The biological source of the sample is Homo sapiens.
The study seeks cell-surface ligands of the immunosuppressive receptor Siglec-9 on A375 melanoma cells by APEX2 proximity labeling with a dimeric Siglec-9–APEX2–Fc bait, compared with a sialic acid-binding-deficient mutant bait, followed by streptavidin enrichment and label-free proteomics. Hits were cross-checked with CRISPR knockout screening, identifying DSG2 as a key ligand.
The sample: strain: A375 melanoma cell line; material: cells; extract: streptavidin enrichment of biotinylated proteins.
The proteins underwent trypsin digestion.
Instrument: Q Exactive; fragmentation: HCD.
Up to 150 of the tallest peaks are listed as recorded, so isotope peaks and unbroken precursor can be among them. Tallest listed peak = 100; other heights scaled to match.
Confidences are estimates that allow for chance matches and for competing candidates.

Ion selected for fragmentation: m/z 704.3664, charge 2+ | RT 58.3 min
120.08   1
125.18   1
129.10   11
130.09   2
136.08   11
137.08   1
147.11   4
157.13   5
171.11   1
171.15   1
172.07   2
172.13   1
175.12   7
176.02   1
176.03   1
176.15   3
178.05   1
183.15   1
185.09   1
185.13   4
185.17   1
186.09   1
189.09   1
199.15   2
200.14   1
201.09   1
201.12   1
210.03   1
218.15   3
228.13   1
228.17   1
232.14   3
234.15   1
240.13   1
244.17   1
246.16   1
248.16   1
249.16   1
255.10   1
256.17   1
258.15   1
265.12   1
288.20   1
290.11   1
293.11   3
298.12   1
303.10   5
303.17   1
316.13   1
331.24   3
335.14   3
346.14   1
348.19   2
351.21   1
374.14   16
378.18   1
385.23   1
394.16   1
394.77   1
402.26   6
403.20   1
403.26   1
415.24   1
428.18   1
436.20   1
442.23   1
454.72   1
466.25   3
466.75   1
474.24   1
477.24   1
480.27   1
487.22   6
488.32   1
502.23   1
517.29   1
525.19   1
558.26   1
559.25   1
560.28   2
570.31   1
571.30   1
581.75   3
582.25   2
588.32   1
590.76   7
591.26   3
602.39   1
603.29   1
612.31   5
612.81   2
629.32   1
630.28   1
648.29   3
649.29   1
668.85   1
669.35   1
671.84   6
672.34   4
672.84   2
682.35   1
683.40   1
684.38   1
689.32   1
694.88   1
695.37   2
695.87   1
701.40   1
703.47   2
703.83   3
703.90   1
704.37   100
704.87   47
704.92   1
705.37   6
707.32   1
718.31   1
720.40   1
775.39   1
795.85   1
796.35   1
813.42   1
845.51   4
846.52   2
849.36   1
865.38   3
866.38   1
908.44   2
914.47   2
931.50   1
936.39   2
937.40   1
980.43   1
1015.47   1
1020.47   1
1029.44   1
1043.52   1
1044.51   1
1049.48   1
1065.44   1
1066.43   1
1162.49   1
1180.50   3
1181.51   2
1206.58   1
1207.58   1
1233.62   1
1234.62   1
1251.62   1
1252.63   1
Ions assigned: 175.12 y1+ +R, 402.26 y3+ +AR, 517.29 y4+ +D, 588.32 y5+ +A, 701.40 y6+ +L, 351.21 y6++, 931.50 y8+ +TE, 466.25 y8++, 612.31 y10++ +YE, 668.85 y11++ +L, 185.13 b2+ +AL, 348.19 b3+ +Y, 477.24 b4+ +E, 707.32 b6+ +TE, 1233.62 b11+, 385.23 y3-NH3+, 570.31 y5-H2O+, 571.30 y5-NH3+, 683.40 y6-H2O+, 684.38 y6-NH3+, 813.42 y7-NH3+, 914.47 y8-NH3+, 1043.52 y9-NH3+, 1206.58 y10-NH3+, 689.32 b6-H2O+, 157.13 a2+, 704.37 prec++, 394.16 internal-YET, 136.08 immonium Y, 137.08 immonium Y 13C, 403.26 y3+ 13C, 466.75 y8++ 13C, 612.81 y10++ 13C, 669.35 y11++ 13C, 704.87 prec++ 13C, 705.37 prec++ 13C2, 1044.51 y9-NH3+ 13C, 1207.58 y10-NH3+ 13C, 1234.62 b11+ 13C
What it could be:
- ALYETELADARR, 0.99
PTMs: none
Precursor mass error: +2.0 ppm
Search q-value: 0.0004
From protein: Lamin-B1 (LMNB1, P20700)
Taxon: Homo sapiens
Order taken from the database: T5-E6, A10-R11